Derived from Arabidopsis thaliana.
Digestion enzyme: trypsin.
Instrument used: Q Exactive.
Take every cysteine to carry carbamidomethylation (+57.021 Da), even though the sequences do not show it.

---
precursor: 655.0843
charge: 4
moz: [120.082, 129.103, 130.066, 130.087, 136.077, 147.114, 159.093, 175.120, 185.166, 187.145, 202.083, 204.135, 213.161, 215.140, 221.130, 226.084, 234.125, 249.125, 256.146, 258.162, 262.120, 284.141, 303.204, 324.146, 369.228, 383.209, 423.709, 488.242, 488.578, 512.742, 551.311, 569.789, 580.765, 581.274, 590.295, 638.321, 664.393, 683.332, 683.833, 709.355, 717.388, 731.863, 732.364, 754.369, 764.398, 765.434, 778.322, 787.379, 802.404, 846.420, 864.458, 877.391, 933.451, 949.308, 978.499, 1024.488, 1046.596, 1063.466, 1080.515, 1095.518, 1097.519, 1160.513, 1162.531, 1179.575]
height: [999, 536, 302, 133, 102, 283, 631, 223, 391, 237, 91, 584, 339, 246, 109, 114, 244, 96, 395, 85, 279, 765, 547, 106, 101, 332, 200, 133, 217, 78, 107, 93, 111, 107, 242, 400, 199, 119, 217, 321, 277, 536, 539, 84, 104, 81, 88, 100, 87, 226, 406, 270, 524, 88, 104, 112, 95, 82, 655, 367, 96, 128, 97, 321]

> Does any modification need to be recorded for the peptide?
None.

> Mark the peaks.
147.114 [y1 +K], 204.135 [y2 +G], 303.204 [y3 +V], 638.321 [y6 +GYD], 709.355 [y7 +A], 846.420 [y8 +H], 423.709 [y8^2+], 933.451 [y9 +S], 1080.515 [y10 +F], 1179.575 [y11 +V], 590.295 [y11^2+], 683.332 [y12^2+ +W], 731.863 [y13^2+ +P], 488.242 [y13^3+], 551.311 [b4], 664.393 [b5 +I], 765.434 [b6 +T], 129.103 [y1-H2O], 130.087 [y1-NH3], 1063.466 [y10-NH3], 1162.531 [y11-NH3], 787.379 [y14-H2O^2+], 569.789 [b9-NH3^2+], 187.145 [internal-IT-CO], 215.140 [internal-IT], 221.130 [internal-TF-CO], 234.125 [internal-FN-CO], 249.125 [internal-TF], 256.146 [internal-PW-CO], 262.120 [internal-FN], 284.141 [internal-PW], 324.146 [internal-HW], 383.209 [internal-PWV], 754.369 [internal-PWVFSH], 120.082 [Imm-F], 136.077 [Imm-Y], 159.093 [Imm-W], 488.578 [y13^3+ 13C], 732.364 [y13^2+ 13C]

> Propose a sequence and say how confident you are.
VKHWITFNEPWVFSHAGYDVGK, probability 0.99

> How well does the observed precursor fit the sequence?
m/z (calc) = 655.0801; error = +6.4 ppm.

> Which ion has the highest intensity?
The peak at m/z 120.082 belongs to Imm-F, i.e. the immonium ion of phenylalanine.

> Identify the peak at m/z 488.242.
The annotation at m/z 488.242 is y13^3+, which stands for the last 13 residues (PWVFSHAGYDVGK), charge 3+.

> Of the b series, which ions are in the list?
b4, b5 and b6.